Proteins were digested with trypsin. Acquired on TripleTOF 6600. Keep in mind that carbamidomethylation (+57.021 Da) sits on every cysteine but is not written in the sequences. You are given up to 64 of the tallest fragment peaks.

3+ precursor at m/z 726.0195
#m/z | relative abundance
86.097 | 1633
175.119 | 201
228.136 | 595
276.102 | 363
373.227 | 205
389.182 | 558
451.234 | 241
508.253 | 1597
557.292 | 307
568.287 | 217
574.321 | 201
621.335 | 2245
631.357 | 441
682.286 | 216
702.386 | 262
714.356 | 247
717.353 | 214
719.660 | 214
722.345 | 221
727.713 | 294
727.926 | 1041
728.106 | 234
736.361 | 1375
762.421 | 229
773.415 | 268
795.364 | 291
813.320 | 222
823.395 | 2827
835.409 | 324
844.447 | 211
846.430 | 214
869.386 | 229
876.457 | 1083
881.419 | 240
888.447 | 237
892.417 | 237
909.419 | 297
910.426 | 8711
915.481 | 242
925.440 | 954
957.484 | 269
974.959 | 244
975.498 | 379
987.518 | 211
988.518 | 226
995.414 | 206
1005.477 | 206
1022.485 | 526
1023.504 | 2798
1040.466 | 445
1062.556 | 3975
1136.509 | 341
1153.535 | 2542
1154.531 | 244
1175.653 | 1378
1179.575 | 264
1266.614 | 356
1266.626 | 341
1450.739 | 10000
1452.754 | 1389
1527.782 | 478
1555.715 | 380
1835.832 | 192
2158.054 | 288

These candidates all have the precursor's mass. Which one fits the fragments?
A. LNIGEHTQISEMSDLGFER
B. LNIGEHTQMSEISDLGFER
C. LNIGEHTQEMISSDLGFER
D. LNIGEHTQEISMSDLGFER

C, i.e. LNIGEHTQEMISSDLGFER. The counts of b and y ions that match are 10 for A, 10 for B, 16 for C and 13 for D.

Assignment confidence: 99%
Peak identities:
175.119 → y1
451.234 → y3
508.253 → y4
621.335 → y5
736.361 → y6
823.395 → y7
910.426 → y8
1023.504 → y9
1154.531 → y10
1835.832 → y16
974.959 → y17²⁺
228.136 → b2
1022.485 → b9
1153.535 → b10
1266.614 → b11
1555.715 → b14
892.417 → y8-H2O
909.419 → y16-H2O²⁺
1005.477 → b9-NH3
1136.509 → b10-NH3
86.097 → imm. L/I